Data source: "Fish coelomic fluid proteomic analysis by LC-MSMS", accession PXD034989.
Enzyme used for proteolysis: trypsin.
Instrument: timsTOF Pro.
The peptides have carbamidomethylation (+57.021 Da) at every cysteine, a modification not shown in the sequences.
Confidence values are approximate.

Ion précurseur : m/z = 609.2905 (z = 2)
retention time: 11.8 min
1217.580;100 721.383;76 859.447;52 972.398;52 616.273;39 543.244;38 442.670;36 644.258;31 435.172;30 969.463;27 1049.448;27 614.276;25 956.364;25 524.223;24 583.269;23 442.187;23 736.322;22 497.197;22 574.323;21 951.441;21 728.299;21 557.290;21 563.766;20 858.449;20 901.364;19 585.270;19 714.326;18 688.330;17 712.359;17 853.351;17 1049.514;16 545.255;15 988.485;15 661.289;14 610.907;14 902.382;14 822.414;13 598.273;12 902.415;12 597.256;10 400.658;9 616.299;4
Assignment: TEEHFQEAVK
How sure: firm
Also possible: nothing close
Elemental formula: C53H80N14O19; Calculated monoisotopic mass: 1216.5724 Da; Precursor mass error: -4.9 ppm; Matched intensity: 46%; Measured neutral mass: 1216.566 Da; Stretches of unproven order: T1-E3, Q6-E7, V9-K10
Fragment annotation:
  574.323 y5
  721.383 y6 +F
  858.449 y7 +H
  497.197 b4
  644.258 b5 +F
  901.364 b7 +QE
  972.398 b8 +A
  557.290 y5-NH3
  969.463 y8-H2O
  442.187 b7-H2O++
  442.670 b7-NH3++
  616.273 a5
  1217.580 precursor